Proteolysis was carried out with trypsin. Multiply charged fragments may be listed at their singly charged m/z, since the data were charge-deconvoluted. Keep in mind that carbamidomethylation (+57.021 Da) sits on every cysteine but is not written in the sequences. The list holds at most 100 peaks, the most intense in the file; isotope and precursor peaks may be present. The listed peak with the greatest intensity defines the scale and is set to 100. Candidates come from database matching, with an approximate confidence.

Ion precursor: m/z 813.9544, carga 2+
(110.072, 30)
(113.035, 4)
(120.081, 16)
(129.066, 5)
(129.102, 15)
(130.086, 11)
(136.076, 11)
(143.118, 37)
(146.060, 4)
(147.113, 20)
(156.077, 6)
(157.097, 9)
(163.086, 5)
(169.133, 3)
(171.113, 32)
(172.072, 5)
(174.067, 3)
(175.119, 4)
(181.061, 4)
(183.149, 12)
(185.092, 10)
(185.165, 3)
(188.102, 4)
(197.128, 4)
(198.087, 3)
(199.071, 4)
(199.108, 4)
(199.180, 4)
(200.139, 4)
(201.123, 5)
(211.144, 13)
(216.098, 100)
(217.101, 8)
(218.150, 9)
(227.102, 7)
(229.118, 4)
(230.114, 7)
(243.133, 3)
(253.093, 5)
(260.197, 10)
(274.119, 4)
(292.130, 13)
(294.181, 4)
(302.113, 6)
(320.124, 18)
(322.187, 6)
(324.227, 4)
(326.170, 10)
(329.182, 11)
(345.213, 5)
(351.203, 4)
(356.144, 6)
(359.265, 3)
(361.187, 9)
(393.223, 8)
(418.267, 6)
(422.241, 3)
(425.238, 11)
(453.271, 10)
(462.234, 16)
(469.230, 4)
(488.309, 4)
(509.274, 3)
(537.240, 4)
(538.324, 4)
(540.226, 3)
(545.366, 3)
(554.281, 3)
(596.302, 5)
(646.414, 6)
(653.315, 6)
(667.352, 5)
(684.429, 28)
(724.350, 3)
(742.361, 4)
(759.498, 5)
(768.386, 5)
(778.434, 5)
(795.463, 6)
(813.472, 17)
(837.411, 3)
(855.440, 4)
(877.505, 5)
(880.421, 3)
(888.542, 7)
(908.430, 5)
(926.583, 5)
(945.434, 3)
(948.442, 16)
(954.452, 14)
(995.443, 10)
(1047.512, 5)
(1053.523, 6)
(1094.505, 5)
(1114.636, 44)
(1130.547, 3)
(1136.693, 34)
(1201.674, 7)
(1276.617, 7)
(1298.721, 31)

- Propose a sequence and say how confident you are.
  TNLPSPEELTTAIIK
ID confidence: 0.99
Runners-up: none

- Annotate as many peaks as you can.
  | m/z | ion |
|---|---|
| 129.102 | y1-H2O |
| 130.086 | y1-NH3 |
| 147.113 | y1 |
| 188.102 | a2 |
| 198.087 | b2-H2O |
| 199.071 | b2-NH3 |
| 216.098 | b2 |
| 217.101 | b2 iso1 |
| 260.197 | y2 |
| 329.182 | b3 |
| 356.144 | int. PEE |
| 469.230 | int. PEEL |
| 545.366 | y5 |
| 646.414 | y6 |
| 653.315 | int. PSPEEL |
| 759.498 | y7 |
| 888.542 | y8 |
| 1114.636 | y10 |
| 1201.674 | y11 |
| 1298.721 | y12 |